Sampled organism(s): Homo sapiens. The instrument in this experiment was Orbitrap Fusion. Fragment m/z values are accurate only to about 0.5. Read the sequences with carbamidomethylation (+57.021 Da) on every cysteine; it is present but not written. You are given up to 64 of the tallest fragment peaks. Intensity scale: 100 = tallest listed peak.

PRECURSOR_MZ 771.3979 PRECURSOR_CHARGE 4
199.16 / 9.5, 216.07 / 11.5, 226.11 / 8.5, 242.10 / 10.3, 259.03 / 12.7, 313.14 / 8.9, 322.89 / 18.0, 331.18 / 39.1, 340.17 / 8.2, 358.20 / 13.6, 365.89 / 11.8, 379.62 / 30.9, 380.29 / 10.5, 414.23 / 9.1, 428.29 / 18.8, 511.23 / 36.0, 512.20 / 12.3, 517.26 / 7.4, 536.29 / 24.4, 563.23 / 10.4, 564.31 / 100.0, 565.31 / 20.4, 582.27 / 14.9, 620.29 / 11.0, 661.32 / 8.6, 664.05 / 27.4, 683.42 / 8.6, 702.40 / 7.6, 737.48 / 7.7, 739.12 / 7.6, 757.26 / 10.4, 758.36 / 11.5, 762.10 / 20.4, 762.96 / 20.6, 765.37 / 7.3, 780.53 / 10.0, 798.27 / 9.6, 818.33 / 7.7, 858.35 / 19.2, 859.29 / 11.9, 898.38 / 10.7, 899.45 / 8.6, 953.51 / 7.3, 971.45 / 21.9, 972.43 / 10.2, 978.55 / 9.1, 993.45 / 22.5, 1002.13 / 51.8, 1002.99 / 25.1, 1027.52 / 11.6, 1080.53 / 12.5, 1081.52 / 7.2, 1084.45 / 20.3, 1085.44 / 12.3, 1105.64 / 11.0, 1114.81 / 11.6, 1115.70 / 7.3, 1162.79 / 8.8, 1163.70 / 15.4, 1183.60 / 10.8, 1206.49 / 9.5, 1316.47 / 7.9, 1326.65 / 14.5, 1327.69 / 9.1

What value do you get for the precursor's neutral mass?
3081.562 Da; that is (m/z − 1.00728) times 4.

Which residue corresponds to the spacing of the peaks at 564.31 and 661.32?
Gap 97.01: proline (P), residue mass 97.05.

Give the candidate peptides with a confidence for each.
NR(+10.01)PSVPPPPQPPGVHSAGDSSLTNTAPTASK(+8.01) (high, 99%)

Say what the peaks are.
- y2, 242.10
- y3, 313.14
- b6^2, 331.18
- b7^2, 379.62
- y4, 414.23
- b8^2, 428.29
- y5, 511.23
- y5+i, 512.20
- a5, 536.29
- b5, 564.31
- b5+i, 565.31
- y6, 582.27
- b6, 661.32
- y7, 683.42
- y23-H2O^3, 737.48
- b7 or y16^2, 758.36
- b23^3, 762.96
- b26^3, 858.35
- y9, 898.38
- y20^2, 953.51
- y21^2, 1002.13
- b21-H2O^2, 1027.52
- b10, 1080.53
- y23-H2O^2, 1105.64
- y23^2, 1114.81